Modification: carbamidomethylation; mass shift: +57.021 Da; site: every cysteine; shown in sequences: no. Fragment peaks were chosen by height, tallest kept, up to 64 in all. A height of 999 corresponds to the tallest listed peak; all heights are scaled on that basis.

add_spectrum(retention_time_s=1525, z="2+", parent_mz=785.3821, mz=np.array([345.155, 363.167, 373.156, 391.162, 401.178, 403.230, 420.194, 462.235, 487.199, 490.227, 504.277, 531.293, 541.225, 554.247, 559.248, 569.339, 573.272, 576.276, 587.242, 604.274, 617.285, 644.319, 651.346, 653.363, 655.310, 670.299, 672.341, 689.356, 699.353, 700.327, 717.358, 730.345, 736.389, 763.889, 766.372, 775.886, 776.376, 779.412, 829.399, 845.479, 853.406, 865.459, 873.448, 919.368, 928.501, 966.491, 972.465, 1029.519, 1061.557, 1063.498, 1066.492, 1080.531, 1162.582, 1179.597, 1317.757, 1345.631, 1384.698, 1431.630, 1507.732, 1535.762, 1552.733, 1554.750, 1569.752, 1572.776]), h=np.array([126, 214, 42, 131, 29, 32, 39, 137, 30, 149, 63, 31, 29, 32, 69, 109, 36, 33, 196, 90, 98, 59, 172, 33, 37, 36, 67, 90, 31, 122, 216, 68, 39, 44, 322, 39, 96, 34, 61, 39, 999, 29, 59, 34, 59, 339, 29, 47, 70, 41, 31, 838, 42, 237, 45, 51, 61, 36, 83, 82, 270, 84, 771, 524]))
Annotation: y3+ +VER 403.230; y4+ +T 504.277; y5+ +F 651.346; y6+ +D 766.372; y7+ +S 853.406; y8+ +L 966.491; y9+ +N 1080.531; y10+ +V 1179.597; b4+ 391.162; b5+ +V 490.227; b6+ +N 604.274; b7+ +L 717.358; b10+ +SDF 1066.492; y9-NH3+ 1063.498; y10-NH3+ 1162.582; b4-H2O+ 373.156; b6-NH3+ 587.242; b7-H2O+ 699.353; b7-NH3+ 700.327; a4+ 363.167; a5+ 462.235; a6+ 576.276; precursor-H2O++ 776.376; precursor+ 1569.752
Interpretation: ADGFVNLSDFTVER (99%)
Modified residues: none
Elemental formula: C69H104N18O24
Share of listed intensity explained: 65%
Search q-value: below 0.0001
Taxon: Mus musculus
Order not shown by the fragments: A1-F4, V12-R14

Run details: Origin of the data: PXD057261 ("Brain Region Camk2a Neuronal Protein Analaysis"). organism=Mus musculus. Recorded for this sample: extract: BONCAT-labelled protein enrichment (DBCO beads). Proteins were proteolysed with trypsin. The peptides were measured on timsTOF Pro.